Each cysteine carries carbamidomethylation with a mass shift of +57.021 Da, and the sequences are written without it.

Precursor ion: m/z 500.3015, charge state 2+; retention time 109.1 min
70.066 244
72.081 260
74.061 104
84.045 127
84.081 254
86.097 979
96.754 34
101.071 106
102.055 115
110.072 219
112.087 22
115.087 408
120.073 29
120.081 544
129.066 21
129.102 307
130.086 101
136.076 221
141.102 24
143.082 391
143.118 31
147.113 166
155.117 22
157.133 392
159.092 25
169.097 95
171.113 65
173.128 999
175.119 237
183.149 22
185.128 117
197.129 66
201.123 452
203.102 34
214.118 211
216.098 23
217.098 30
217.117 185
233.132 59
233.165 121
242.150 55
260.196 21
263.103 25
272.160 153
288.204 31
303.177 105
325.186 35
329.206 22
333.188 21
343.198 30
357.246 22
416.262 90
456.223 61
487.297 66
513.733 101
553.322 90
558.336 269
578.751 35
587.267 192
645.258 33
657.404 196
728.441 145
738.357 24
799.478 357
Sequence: TVAAVAAQLR, confident
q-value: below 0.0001; From protein: Sulfide:quinone oxidoreductase, mitochondrial (TRIADDRAFT_49680, B3RLI1); Location: 334-343; Order not fixed by the main ion series: T1-V2
Peak annotations:
72.081: imm V
74.061: a_1
84.045: imm Q-NH3
86.097: imm L/I
101.071: imm Q
112.087: imm R-NH3
115.087: int(AA-CO)
143.082: int(AA)
143.118: int(VA-CO)
171.113: int(VA)
173.128: a_2
175.119: y_1
201.123: b_2
242.150: int(QL)
272.160: b_3
288.204: y_2
325.186: b_4-H2O
329.206: y_6++
343.198: b_4
416.262: y_3
487.297: y_4
558.336: y_5
657.404: y_6
728.441: y_7
799.478: y_8

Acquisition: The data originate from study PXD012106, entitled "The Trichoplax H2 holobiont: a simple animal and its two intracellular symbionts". The sample was obtained from Trichoplax sp. H2. Sample conditions: material: whole animals. The enzyme used for digestion was trypsin. Instrument: Q Exactive (fragmentation by HCD).